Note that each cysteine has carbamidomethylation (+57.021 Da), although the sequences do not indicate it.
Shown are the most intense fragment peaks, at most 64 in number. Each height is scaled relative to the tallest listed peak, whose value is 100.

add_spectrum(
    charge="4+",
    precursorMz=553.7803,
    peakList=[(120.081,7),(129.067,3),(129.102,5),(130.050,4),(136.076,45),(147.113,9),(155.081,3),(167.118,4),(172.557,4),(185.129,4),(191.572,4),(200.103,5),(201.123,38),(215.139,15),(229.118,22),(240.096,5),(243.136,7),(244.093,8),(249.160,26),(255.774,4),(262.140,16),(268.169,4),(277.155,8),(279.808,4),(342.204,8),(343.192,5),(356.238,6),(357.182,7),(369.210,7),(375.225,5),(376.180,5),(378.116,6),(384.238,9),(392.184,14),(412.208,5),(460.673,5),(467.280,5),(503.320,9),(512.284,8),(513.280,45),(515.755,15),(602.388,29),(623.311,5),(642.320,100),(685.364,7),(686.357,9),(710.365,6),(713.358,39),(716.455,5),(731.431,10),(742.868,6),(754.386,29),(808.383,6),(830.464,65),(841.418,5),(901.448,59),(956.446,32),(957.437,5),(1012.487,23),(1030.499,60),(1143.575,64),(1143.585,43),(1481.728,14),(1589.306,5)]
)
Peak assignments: 147.113 = y1 +K | 262.140 = y2 +D | 375.225 = y3 +L | 512.284 = y4 +H | 754.386 = y6 +NQ | 901.448 = y7 +F | 1030.499 = y8 +E | 515.755 = y8^2+ | 1143.575 = y9 +L | 686.357 = y11^2+ +DI | 384.238 = b4 | 513.280 = b5 +E | 642.320 = b6 +E | 713.358 = b7 +A | 357.182 = b7^2+ | 841.418 = b8 +Q | 956.446 = b9 +D | 129.102 = y1-H2O | 623.311 = y5-NH3 | 1012.487 = y8-H2O | 1481.728 = y12-H2O | 412.208 = b8-H2O^2+ | 685.364 = a7 | 200.103 = internal AQ | 201.123 = internal DI-CO | 215.139 = internal LE-CO | 229.118 = internal DI | 243.136 = internal LE | 244.093 = internal QD | 342.204 = internal DIL | 120.081 = F immonium
Interpretation: GRGLEEAQDILEFNQHLDK
How sure: confident
Intensity explained: 65%
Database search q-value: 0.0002
Observed mass: 2211.092 Da
Residues whose order the peaks leave open: G1-L4, N14-Q15

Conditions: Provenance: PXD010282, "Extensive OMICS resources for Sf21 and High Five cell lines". The study covers Spodoptera frugiperda and Trichoplusia ni. Sample details: strain: High Five; material: cells; extract: tryptic peptides, high pH reversed-phase prefractionated; method: MaxQuant Andromeda peak list, HCD FTMS. Cleaved with trypsin. Peaks come from MaxQuant's processed lists, in which most multiply charged fragments are given as 1+.